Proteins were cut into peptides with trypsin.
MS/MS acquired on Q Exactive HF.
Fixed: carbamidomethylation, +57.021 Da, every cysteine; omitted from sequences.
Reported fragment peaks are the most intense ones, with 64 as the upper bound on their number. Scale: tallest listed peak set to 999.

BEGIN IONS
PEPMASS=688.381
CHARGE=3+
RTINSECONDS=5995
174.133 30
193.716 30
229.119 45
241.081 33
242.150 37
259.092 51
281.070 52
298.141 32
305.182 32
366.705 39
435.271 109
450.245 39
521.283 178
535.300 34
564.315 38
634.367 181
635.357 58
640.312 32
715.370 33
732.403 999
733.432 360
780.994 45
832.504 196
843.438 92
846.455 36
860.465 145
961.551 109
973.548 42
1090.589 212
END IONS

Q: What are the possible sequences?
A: VNVHALVVEELQPAEFLR
Match probability: 0.99

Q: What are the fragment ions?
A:
- 229.119: int(VE)
- 241.081: int(EE-H2O)
- 242.150: int(LQ)
- 259.092: int(EE)
- 298.141: int(PAE)
- 366.705: y6(2+)
- 435.271: y3
- 450.245: b4
- 521.283: b5
- 564.315: y4
- 634.367: b6
- 635.357: y5
- 732.403: y6
- 733.432: b7
- 832.504: b8
- 843.438: y7-NH3
- 860.465: y7
- 961.551: b9
- 973.548: y8
- 1090.589: b10

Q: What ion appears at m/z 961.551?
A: m/z: 961.551 | Ion: b9 | Description: the first 9 residues (VNVHALVVE), charge 1+

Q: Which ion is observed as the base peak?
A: Identity of m/z 732.403: y6 - the last 6 residues (PAEFLR), charge 1+.